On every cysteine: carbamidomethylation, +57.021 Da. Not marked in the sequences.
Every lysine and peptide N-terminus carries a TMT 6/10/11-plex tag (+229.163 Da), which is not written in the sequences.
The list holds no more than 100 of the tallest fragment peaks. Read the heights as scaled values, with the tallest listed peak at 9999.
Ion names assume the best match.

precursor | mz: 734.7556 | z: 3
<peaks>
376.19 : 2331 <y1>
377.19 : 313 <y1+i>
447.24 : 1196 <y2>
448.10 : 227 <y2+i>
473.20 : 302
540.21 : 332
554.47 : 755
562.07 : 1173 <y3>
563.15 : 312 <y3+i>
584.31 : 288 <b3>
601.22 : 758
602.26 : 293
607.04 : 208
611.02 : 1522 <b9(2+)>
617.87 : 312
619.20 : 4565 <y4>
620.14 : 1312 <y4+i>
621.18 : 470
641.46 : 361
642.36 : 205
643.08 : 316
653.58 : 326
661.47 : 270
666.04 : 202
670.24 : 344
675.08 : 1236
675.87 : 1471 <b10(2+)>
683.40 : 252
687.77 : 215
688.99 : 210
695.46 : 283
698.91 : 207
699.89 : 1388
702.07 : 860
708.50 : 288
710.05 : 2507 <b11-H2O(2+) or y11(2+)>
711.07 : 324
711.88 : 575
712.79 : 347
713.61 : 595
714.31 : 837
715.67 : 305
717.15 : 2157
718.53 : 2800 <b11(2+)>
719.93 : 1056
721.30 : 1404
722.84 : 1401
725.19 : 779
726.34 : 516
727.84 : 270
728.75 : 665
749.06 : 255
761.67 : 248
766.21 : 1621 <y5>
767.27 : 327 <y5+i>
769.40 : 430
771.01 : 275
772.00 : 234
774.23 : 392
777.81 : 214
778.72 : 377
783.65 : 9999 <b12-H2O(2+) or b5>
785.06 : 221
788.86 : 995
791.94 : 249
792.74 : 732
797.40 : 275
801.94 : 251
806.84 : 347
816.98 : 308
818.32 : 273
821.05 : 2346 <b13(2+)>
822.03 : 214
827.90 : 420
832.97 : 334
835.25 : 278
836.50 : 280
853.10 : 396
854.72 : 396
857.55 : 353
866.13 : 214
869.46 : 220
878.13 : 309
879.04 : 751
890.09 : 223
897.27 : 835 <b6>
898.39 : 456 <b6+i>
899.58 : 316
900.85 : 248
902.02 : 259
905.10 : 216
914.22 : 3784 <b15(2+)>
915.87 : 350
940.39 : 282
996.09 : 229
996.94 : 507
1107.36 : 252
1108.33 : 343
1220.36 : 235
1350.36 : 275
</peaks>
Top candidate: QLLQANPILESFGN[+0.9840]AK (strong, 95%)
Modifications: deamidation on N14
Elemental formula: C94[13C]8H166N22[15N]2O29
Calculated monoisotopic mass: 2201.2462 Da
Mass error: -0.5 ppm
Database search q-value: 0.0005
From protein: Myosin-10 (Myh10, Q61879)
Protein positions: 217-232
Species: Mus musculus

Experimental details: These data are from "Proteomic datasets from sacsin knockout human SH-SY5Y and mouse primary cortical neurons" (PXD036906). The sample was prepared from Mus musculus. Proteins were cut into peptides with trypsin. The fragmentation method was CID. Expect fragment mass errors of up to 0.5 m/z.